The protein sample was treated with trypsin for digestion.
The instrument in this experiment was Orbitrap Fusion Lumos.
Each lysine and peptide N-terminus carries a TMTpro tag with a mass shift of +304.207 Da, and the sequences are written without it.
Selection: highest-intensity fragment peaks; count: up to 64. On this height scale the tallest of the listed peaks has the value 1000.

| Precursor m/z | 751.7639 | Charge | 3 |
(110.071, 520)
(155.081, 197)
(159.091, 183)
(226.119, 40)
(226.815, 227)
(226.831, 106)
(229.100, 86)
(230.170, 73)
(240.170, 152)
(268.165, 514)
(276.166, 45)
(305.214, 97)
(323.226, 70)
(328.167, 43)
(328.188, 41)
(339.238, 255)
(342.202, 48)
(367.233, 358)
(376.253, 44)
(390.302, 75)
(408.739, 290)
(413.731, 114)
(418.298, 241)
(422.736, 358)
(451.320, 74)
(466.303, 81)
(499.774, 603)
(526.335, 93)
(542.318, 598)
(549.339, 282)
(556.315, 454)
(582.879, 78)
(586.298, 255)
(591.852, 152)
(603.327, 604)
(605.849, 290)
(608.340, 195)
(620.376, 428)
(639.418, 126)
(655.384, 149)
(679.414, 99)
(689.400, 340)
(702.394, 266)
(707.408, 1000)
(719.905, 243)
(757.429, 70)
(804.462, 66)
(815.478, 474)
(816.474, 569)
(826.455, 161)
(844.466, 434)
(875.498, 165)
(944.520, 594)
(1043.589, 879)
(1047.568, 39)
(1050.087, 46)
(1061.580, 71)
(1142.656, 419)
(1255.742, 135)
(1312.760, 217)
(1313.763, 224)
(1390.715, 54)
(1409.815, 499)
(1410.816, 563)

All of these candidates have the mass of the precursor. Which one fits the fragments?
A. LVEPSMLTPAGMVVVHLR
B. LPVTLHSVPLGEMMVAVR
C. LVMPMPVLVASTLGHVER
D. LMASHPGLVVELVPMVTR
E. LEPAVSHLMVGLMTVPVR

D: LMASHPGLVVELVPMVTR.

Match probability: 99%
Assigned peaks:
- 110.07: immonium H
- 155.08: PG internal
- 229.10: PM internal
- 268.17: PGL internal
- 276.17: y2
- 305.21: cleaved tag
- 328.17: VPM internal
- 328.19: VVE internal
- 342.20: VEL internal
- 367.23: PGLV internal
- 390.30: a1
- 413.73: b5-H2O^2
- 418.30: b1
- 422.74: b5^2
- 466.30: PGLVV internal
- 499.77: b7^2
- 549.34: b2
- 556.32: b8^2
- 586.30: y5-NH3
- 603.33: y5
- 605.85: b9^2
- 620.38: b3
- 655.38: b10^2
- 679.41: a4
- 689.40: b4-H2O
- 702.39: y6
- 707.41: b4
- 719.91: b11^2
- 815.48: y7
- 816.47: a5
- 826.46: b5-H2O
- 844.47: b5
- 944.52: y8
- 1043.59: y9
- 1142.66: y10
- 1255.74: y11
- 1312.76: y12
- 1313.76: y12 iso1
- 1409.82: y13
- 1410.82: y13 iso1